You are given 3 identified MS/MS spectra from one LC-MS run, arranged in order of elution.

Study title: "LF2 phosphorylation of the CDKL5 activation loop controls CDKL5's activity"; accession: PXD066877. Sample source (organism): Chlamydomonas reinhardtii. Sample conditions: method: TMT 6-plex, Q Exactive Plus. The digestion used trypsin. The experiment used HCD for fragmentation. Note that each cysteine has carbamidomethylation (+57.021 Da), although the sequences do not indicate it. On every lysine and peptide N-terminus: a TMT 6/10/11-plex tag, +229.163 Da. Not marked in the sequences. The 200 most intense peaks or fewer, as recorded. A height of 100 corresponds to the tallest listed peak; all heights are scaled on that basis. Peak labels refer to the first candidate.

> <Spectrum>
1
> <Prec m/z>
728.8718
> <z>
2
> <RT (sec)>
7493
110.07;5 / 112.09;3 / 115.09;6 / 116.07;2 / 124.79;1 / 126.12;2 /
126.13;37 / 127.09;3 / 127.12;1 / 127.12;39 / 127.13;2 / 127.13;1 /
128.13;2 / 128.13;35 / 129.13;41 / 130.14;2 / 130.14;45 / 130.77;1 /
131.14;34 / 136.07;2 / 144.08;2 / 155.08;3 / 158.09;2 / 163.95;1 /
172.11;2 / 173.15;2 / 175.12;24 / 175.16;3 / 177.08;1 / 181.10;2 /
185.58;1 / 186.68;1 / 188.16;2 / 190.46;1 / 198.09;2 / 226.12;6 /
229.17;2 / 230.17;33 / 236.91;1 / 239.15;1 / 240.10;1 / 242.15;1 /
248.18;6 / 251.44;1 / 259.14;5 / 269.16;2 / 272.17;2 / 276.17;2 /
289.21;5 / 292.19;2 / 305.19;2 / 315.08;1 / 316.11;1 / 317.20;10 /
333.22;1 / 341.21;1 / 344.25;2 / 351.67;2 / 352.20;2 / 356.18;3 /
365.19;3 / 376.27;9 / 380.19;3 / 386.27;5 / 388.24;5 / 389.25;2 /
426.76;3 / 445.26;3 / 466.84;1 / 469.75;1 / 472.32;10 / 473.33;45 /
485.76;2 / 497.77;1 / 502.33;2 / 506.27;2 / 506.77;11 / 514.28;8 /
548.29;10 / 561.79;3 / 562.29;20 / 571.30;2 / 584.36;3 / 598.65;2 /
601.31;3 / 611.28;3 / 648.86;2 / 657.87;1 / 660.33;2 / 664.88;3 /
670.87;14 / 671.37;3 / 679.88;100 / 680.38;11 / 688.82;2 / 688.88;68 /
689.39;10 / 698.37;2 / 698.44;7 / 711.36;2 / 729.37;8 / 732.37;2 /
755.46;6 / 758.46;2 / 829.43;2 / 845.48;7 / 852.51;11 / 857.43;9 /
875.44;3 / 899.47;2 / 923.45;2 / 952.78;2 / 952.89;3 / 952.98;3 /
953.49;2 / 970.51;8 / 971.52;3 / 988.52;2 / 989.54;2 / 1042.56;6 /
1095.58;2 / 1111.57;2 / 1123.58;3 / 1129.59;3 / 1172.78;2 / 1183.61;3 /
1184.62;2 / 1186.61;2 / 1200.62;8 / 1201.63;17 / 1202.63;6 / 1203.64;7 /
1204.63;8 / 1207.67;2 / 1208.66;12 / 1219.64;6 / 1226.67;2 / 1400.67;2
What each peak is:
| m/z | ion |
|---|---|
| 112.09 | imm R-NH3 |
| 126.12 | reporter |
| 126.13 | reporter |
| 127.12 | reporter |
| 127.12 | reporter |
| 127.13 | reporter |
| 127.13 | reporter |
| 128.13 | reporter |
| 128.13 | reporter |
| 129.13 | reporter |
| 130.14 | reporter |
| 130.14 | reporter |
| 131.14 | reporter |
| 158.09 | y1-NH3 |
| 175.12 | y1 |
| 230.17 | whole tag |
| 259.14 | y2-NH3 |
| 276.17 | y2 |
| 289.21 | a1 |
| 317.20 | b1 |
| 388.24 | b2 |
| 389.25 | y3 |
| 445.26 | b3 |
| 502.33 | y4 |
| 514.28 | b4-H3PO4 |
| 601.31 | b5-H3PO4 |
| 679.88 | p-H3PO4²⁺ |
| 680.38 | p-H3PO4²⁺+i |
| 845.48 | y7 |
| 857.43 | b7-H3PO4 |
| 970.51 | b8-H3PO4 |
| 971.52 | b8-H3PO4+i |
| 1042.56 | y10-H3PO4 |
Peptide: SAGS(ph)SQQLLTR
Confidence: almost certain
PTMs: phosphorylation on S4
Bond coverage: 8 of 10
Protein's organism: Chlamydomonas reinhardtii
Residues whose order the peaks leave open: S5-Q7

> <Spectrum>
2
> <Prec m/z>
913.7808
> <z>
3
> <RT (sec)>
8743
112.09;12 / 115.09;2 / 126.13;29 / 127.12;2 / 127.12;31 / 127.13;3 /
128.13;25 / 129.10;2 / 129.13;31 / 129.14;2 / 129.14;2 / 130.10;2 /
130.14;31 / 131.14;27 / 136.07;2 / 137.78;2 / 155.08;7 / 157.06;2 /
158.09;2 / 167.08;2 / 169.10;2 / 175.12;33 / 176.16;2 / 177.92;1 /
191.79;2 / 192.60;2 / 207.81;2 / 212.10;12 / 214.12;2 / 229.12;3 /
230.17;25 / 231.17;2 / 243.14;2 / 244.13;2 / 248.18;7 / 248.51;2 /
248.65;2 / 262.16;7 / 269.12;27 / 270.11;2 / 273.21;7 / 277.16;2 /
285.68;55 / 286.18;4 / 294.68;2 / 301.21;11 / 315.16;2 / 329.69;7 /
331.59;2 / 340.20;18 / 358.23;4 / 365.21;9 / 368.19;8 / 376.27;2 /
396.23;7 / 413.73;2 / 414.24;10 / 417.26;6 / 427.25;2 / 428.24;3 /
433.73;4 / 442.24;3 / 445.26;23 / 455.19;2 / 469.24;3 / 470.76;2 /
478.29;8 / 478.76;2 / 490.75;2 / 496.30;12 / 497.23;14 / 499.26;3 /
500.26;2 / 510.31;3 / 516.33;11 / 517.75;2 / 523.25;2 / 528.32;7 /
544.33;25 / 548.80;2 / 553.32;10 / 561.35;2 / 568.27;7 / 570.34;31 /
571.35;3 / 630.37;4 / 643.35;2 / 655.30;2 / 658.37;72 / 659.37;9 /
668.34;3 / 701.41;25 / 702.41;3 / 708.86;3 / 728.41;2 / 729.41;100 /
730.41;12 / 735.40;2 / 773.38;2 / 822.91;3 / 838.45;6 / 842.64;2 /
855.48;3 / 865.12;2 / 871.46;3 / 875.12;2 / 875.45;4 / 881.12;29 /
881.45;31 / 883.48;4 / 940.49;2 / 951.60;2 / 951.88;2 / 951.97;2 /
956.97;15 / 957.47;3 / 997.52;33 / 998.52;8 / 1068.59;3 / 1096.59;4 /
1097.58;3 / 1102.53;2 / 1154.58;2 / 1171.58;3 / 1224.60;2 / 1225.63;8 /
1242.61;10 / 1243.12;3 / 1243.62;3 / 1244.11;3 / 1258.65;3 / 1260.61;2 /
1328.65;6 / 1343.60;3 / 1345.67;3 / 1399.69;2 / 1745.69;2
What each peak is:
| m/z | ion |
|---|---|
| 112.09 | imm R-NH3 |
| 126.13 | reporter |
| 127.12 | reporter |
| 127.12 | reporter |
| 127.13 | reporter |
| 128.13 | reporter |
| 129.13 | reporter |
| 129.14 | reporter |
| 129.14 | reporter |
| 130.14 | reporter |
| 131.14 | reporter |
| 155.08 | PG internal |
| 158.09 | y1-NH3 |
| 169.10 | AP internal |
| 175.12 | y1 |
| 212.10 | PGG internal |
| 214.12 | VN internal |
| 229.12 | VE internal |
| 230.17 | whole tag |
| 231.17 | whole tag+i |
| 244.13 | GSV internal |
| 269.12 | PGGG internal |
| 273.21 | a1 |
| 285.68 | y5-H3PO4²⁺ |
| 286.18 | y5-H3PO4²⁺+i |
| 301.21 | b1 |
| 358.23 | b2 |
| 368.19 | PGGGV internal |
| 417.26 | a3 |
| 427.25 | b3-H2O |
| 428.24 | y8-H3PO4²⁺ |
| 445.26 | b3 |
| 478.76 | y9-H3PO4²⁺ |
| 497.23 | PGGGVE internal |
| 516.33 | a4 |
| 544.33 | b4 |
| 570.34 | y5-H3PO4 |
| 571.35 | y5-H3PO4+i |
| 630.37 | a5 |
| 658.37 | b5 |
| 659.37 | b5+i |
| 701.41 | a6 |
| 702.41 | a6+i |
| 708.86 | y15-H3PO4²⁺ |
| 729.41 | b6 |
| 730.41 | b6+i |
| 773.38 | y16-H3PO4²⁺ |
| 822.91 | y17-H3PO4²⁺ |
| 855.48 | y8-H3PO4 |
| 881.12 | p-H3PO4³⁺ |
| 881.45 | p-H3PO4³⁺+i |
| 883.48 | b8 |
| 956.97 | y21-H3PO4²⁺ |
| 957.47 | y21-H3PO4²⁺+i |
| 997.52 | b10 |
| 998.52 | b10+i |
| 1068.59 | a11 |
| 1096.59 | b11 |
| 1225.63 | b12 |
| 1258.65 | y13-H3PO4 |
| 1345.67 | y14-H3PO4 |
Peptide: AGSVNAPGGGVEASSGSATGLDGS(ph)LRR
Confidence: almost certain
PTMs: phosphorylation on S24
Bond coverage: 11 of 26
Protein's organism: Chlamydomonas reinhardtii
Residues whose order the peaks leave open: P7-G8, A13-R26

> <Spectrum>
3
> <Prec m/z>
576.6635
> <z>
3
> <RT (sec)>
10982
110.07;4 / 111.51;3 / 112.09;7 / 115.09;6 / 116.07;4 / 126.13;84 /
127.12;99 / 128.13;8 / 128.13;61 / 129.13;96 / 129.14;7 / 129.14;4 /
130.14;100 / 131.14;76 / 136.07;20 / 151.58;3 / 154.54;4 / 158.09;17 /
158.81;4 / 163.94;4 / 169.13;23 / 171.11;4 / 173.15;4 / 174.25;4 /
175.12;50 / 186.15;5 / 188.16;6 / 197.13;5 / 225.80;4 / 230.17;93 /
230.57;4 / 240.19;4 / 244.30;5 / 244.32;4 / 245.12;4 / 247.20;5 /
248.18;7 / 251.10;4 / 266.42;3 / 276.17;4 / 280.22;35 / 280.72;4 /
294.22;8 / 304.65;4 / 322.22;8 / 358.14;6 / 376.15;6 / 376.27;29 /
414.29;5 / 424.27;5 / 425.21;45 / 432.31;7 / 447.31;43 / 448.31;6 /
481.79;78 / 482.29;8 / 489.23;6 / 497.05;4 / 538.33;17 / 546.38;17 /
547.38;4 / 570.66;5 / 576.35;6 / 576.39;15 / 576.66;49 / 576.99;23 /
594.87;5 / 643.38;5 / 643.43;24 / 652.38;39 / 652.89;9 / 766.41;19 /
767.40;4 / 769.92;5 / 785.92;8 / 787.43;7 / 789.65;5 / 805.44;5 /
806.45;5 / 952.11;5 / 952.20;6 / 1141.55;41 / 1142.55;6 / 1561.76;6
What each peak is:
| m/z | ion |
|---|---|
| 112.09 | imm R-NH3 |
| 126.13 | reporter |
| 127.12 | reporter |
| 128.13 | reporter |
| 128.13 | reporter |
| 129.13 | reporter |
| 129.14 | reporter |
| 129.14 | reporter |
| 130.14 | reporter |
| 131.14 | reporter |
| 136.07 | imm Y |
| 158.09 | y1-NH3 |
| 175.12 | y1 |
| 230.17 | whole tag |
| 245.12 | y2-NH3 |
| 251.10 | YS internal |
| 294.22 | b1²⁺ |
| 376.15 | PYD internal |
| 424.27 | b3²⁺ |
| 425.21 | y3 |
| 481.79 | b4²⁺ |
| 482.29 | b4²⁺+i |
| 489.23 | PYDL internal |
| 538.33 | b5²⁺ |
| 570.66 | p-H2O³⁺ |
| 576.66 | p³⁺ |
| 576.99 | p³⁺+i |
| 594.87 | b6²⁺ |
| 643.38 | b7-H2O²⁺ |
| 652.38 | b7²⁺ |
| 652.89 | b7²⁺+i |
| 766.41 | y6 |
| 767.40 | y6+i |
| 1141.55 | y9 |
| 1142.55 | y9+i |
Peptide: KPYDLLDYSR
Confidence: almost certain
PTMs: only the fixed ones
Bond coverage: 7 of 9
Protein's organism: Chlamydomonas reinhardtii
Residues whose order the peaks leave open: P2-Y3, Y8-S9